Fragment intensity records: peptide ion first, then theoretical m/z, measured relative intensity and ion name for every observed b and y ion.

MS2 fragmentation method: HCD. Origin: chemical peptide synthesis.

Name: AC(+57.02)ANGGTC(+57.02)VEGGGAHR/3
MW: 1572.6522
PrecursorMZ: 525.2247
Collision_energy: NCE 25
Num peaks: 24
175.119 2 y1
232.075 28 b2
249.133 1 y5(2+)
277.643 3 y6(2+)
303.112 6 b3
312.178 2 y2
342.165 3 y7(2+)
391.699 2 y8(2+)
417.155 2 b4
440.236 2 y4
471.714 3 y9(2+)
497.258 4 y5
522.238 3 y10(2+)
550.749 6 y11(2+)
554.279 23 y6
579.259 20 y12(2+)
636.281 34 y13(2+)
671.799 100 y14(2+)
683.322 19 y7
751.815 4 y15(2+)
782.390 5 y8
792.276 3 b8
891.345 2 b9
942.421 2 y9

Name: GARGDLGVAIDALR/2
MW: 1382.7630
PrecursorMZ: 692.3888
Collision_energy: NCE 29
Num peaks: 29
129.066 4 b2
175.119 41 y1
285.167 14 b3
288.203 3 y2
359.240 100 y3
363.698 1 b8(2+)
399.217 5 b9(2+)
455.759 3 b10(2+)
457.215 43 b5
474.267 6 y4
513.272 10 b11(2+)
548.791 3 b12(2+)
570.299 4 b6
587.351 4 y5
627.321 3 b7
628.359 4 y12(2+)
658.388 14 y6
663.878 4 y13(2+)
726.389 9 b8
757.457 4 y7
797.426 9 b9
814.478 18 y8
910.510 6 b10
927.562 29 y9
1025.537 53 b11
1042.589 3 y10
1096.575 8 b12
1099.611 13 y11
1209.659 12 b13

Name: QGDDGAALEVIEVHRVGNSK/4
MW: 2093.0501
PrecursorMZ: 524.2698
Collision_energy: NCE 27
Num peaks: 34
147.113 3 y1
234.145 2 y2
301.114 2 b3
380.216 5 y10(3+)
399.222 5 y7(2+)
405.209 2 y4
413.239 7 y11(3+)
416.141 3 b4
448.757 10 y8(2+)
456.253 3 y12(3+)
473.163 3 b5
493.947 15 y13(3+)
504.278 8 y5
513.278 30 y9(2+)
517.626 7 y14(3+)
541.306 2 y15(3+)
544.200 12 b6
560.313 4 y16(3+)
569.820 66 y10(2+)
598.655 2 y17(3+)
615.237 30 b7
619.354 79 y11(2+)
660.379 3 y6
683.875 100 y12(2+)
728.321 7 b8
740.418 27 y13(2+)
775.936 14 y14(2+)
797.438 5 y7
839.965 1 y16(2+)
857.364 7 b9
896.506 3 y8
897.479 2 y17(2+)
956.432 1 b10
1025.549 4 y9

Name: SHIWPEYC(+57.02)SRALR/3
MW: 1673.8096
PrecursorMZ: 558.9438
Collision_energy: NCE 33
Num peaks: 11
175.119 14 y1
225.098 100 b2
338.182 37 b3
359.240 2 y3
463.237 14 y7(2+)
524.262 4 b4
527.759 3 y8(2+)
576.285 80 y9(2+)
669.325 94 y10(2+)
725.867 70 y11(2+)
1151.563 5 y9

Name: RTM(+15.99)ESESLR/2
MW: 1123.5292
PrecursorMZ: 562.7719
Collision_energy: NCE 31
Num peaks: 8
175.119 100 y1
375.235 83 y3
534.234 33 b4
591.310 33 y5
750.309 67 b6
837.341 50 b7
950.425 50 b8
968.435 17 y8

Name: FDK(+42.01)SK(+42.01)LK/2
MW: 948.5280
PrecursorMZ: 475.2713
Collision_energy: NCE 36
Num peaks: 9
147.113 44 y1
260.197 30 y2
263.103 15 b2
344.224 8 y5(2+)
430.302 40 y3
433.208 20 b3
517.334 89 y4
687.440 75 y5
802.467 100 y6